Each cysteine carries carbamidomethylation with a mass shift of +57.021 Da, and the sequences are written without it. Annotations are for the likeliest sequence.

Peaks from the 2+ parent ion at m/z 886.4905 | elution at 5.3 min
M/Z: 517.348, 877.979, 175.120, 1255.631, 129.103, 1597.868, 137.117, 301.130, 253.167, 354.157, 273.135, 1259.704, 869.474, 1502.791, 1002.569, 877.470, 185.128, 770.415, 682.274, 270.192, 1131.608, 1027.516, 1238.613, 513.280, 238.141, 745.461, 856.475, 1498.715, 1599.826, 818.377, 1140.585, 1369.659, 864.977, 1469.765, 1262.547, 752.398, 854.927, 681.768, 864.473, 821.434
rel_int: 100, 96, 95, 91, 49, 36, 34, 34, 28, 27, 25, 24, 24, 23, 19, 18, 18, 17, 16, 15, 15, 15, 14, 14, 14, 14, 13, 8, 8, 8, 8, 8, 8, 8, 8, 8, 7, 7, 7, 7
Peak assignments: 175.12 = y1 | 517.35 = y4 | 745.46 = y6 | 1002.57 = y8 | 1131.61 = y9 | 1259.70 = y10 | 1502.79 = y12 | 270.19 = b2 | 513.28 = b4 | 770.42 = b6 | 1027.52 = b8 | 1255.63 = b10 | 1469.77 = b12 | 1597.87 = b13 | 821.43 = y13-NH3++ | 253.17 = b2-NH3 | 752.40 = b6-H2O | 1238.61 = b10-NH3 | 877.98 = precursor-NH3++
Peptide matches:
1. LRNEKEQELDTLKR (0.99)
Mods: none; Mass error: +4.3 ppm; Matched intensity: 65%; Backbone bonds with an ion: 8 of 13; Protein: DNA topoisomerase 2-alpha (TOP2A, P11388); Position in protein: 1147-1160; Protein's organism: Homo sapiens

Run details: Sample: Homo sapiens. Conditions of this sample: material: cultured colon cancer cells; method: Q Exactive LC-MS/MS. The digesting enzyme was trypsin. Dissociation method: HCD.